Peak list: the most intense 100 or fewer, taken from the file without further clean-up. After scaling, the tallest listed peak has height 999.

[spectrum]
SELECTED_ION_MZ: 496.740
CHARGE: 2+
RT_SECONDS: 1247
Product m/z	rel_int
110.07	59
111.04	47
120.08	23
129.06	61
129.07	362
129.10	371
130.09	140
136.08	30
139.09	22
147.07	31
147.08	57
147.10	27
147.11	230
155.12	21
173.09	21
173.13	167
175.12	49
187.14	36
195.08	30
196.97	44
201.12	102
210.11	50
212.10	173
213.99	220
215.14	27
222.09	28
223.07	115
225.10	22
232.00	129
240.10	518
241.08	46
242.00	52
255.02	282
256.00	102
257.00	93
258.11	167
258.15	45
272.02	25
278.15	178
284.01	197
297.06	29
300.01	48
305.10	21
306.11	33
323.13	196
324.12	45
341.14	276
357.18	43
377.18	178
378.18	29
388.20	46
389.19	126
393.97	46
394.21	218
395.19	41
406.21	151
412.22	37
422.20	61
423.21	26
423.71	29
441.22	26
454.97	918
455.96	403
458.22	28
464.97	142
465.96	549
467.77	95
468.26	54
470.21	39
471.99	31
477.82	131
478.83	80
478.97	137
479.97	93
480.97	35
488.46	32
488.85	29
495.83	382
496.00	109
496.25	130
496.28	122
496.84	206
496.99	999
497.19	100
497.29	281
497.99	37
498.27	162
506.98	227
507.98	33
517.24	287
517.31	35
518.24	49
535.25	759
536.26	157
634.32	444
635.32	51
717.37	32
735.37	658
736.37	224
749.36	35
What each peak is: 147.11 (y1 +K), 278.15 (y2 +M), 406.21 (y3 +Q), 535.25 (y4 +E), 634.32 (y5 +V), 735.37 (y6 +T), 258.11 (b2 +EQ), 458.22 (b4 +TV), 129.10 (y1-H2O), 130.09 (y1-NH3), 388.20 (y3-H2O), 389.19 (y3-NH3), 517.24 (y4-H2O), 423.71 (y7-NH3^2+), 240.10 (b2-H2O), 241.08 (b2-NH3), 341.14 (b3-H2O), 357.18 (int(VEQ)), 536.26 (y4 isotope), 635.32 (y5 isotope), 736.37 (y6 isotope)
Leading candidate: EQTVEQMK - very high, 99%
Modifications: none
Formula: C40H69N11O16S
Calculated mass: 991.4644 Da
Bonds covered: 6 of 7
Source protein: Calcium-binding and coiled-coil domain-containing protein 2 (CALCOCO2, Q13137)
Residues: 283-290
Species: Homo sapiens
Measured neutral mass: 991.465 Da
Residues whose order the peaks leave open: E1-Q2

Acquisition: Organism(s): Homo sapiens. The fragmentation method was HCD.